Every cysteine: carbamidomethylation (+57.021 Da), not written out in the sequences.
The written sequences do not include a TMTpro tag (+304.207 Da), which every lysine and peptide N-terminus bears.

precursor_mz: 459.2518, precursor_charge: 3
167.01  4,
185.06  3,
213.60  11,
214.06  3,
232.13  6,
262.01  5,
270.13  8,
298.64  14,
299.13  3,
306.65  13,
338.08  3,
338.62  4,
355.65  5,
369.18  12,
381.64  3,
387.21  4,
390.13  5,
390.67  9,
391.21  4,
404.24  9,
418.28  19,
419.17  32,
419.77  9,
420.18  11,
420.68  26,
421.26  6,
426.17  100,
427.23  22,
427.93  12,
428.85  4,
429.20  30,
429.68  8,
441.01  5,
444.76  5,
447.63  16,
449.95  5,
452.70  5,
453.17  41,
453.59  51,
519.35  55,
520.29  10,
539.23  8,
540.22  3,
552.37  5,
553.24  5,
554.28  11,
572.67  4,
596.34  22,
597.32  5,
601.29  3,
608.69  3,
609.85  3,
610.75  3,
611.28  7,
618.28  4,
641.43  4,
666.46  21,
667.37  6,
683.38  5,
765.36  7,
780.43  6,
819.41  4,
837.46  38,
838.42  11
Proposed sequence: VDFNGIGHGR
Match confidence: 99%
Alternative assignments: n/a
Mods: only the fixed ones | Formula: C54[13C]7H95N17[15N]2O17 | Error: +0.5 ppm | Matched intensity: 63% | Bonds covered: 9 of 9 | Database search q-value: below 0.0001 | Source protein: Ser/Arg-related nuclear matrix protein (KY5_5523c, A0A291QFR1) | Residues: 54-63 | Organism: Streptomyces formicae
Peak assignments:
  232.13 y2
  369.18 y3
  426.17 y4
  213.60 y4++
  539.23 y5
  270.13 y5++
  596.34 y6
  298.64 y6++
  355.65 y7++
  429.20 y8++
  404.24 b1
  519.35 b2
  666.46 b3
  780.43 b4
  837.46 b5
  419.17 b5++
  601.29 b9++
  819.41 b5-H2O
  453.59 prec-H2O+++
  427.23 y4 M+1
  520.29 b2 M+1
  540.22 y5 M+1
  597.32 y6 M+1
  667.37 b3 M+1
  838.42 b5 M+1

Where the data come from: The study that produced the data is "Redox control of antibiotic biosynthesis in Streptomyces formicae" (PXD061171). The biological material was derived from Streptomyces formicae. Conditions of this sample: material: whole-cell biomass; medium: SFM agar; time: 5 days growth. The protease here was trypsin. Mass spectrometer: Orbitrap Eclipse. Fragmentation method: CID. The fragment scans are low resolution (about ±0.5 m/z).